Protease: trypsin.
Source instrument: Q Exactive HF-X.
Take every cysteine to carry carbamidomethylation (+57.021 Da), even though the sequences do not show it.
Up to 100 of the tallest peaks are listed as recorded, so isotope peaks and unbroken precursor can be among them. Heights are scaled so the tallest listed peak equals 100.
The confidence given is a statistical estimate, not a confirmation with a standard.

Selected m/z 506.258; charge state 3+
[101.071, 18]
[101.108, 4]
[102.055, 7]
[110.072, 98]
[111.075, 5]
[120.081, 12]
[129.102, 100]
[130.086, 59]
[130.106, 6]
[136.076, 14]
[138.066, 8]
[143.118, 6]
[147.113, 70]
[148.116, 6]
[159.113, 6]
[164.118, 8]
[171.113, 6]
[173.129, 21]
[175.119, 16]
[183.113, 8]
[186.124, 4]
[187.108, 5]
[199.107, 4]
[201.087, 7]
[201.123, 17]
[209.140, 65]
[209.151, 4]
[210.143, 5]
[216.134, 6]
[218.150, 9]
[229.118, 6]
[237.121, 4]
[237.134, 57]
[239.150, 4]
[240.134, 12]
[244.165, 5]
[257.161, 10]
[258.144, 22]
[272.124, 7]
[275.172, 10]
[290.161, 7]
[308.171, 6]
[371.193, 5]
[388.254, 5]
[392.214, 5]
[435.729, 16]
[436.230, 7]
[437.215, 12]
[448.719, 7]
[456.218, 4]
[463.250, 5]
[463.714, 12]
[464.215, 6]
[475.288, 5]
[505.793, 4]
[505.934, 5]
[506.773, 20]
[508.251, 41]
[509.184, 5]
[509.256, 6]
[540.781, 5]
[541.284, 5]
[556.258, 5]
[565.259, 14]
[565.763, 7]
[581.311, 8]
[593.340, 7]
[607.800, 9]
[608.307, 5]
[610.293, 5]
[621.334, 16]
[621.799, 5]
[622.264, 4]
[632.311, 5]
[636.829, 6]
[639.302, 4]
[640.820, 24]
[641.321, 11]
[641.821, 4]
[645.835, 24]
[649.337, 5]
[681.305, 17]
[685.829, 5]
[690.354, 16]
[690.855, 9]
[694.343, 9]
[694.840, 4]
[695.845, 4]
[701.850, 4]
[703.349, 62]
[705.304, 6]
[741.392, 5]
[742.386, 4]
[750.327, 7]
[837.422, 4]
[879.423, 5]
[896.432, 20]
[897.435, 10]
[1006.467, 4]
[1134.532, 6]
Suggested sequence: LGHEALTDELYQK
Match probability: 0.95
Modifications: none; Calculated monoisotopic mass: 1515.7569 Da; Intensity explained: 46%; Termini: one end was not made by the enzyme; Residues whose order the peaks leave open: L1-G2, T7-D8, E9-Y11
Peak labels: 101.071 = immonium Q | 101.108 = immonium K | 102.055 = immonium E | 110.072 = immonium H | 111.075 = immonium H isotope | 129.102 = y1-H2O | 130.086 = y1-NH3 | 130.106 = y1-H2O isotope | 136.076 = immonium Y | 143.118 = a2 | 147.113 = y1 | 148.116 = y1 isotope | 171.113 = b2 | 257.161 = y2-H2O | 258.144 = y2-NH3 | 275.172 = y2 | 290.161 = b3-H2O | 308.171 = b3 | 437.215 = b4 | 448.719 = y7 2+ | 508.251 = b5 | 509.256 = b5 isotope | 540.781 = y9 2+ | 541.284 = y9 2+ isotope | 593.340 = a6 | 621.334 = b6 | 621.799 = b11 2+ | 685.829 = b12 2+ | 837.422 = b8 | 879.423 = y7-NH3 | 896.432 = y7 | 897.435 = y7 isotope